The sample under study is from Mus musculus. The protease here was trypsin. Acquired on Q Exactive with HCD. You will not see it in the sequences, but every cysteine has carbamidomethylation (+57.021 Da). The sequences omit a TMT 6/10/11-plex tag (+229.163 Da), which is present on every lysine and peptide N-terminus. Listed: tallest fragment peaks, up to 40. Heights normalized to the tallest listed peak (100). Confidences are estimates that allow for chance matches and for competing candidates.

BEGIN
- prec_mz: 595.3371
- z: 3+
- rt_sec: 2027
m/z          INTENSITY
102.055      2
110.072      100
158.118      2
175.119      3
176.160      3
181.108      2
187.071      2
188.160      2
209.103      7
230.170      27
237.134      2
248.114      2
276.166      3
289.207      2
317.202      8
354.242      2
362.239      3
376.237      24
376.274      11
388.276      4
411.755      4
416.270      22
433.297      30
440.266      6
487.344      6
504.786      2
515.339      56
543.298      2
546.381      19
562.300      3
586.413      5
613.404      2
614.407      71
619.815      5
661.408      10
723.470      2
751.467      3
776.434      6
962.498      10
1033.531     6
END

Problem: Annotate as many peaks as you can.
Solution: 376.274 -> y1, 433.297 -> y2, 546.381 -> y3, 661.408 -> y4, 776.434 -> y5, 962.498 -> y7, 1033.531 -> y8, 317.202 -> b1, 416.270 -> b2, 515.339 -> b3, 614.407 -> b4, 751.467 -> b5, 376.237 -> b5++, 411.755 -> b6++, 440.266 -> b7++, 504.786 -> b8++, 562.300 -> b9++, 619.815 -> b10++, 289.207 -> a1, 388.276 -> a2, 487.344 -> a3, 586.413 -> a4, 723.470 -> a5, 181.108 -> int(HA-CO), 187.071 -> int(GE), 209.103 -> int(HA), 237.134 -> int(VH), 102.055 -> Imm-E, 110.072 -> Imm-H, 230.170 -> cleaved tag

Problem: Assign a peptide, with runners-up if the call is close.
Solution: SVVVHAGEDDLGK - very high, 99%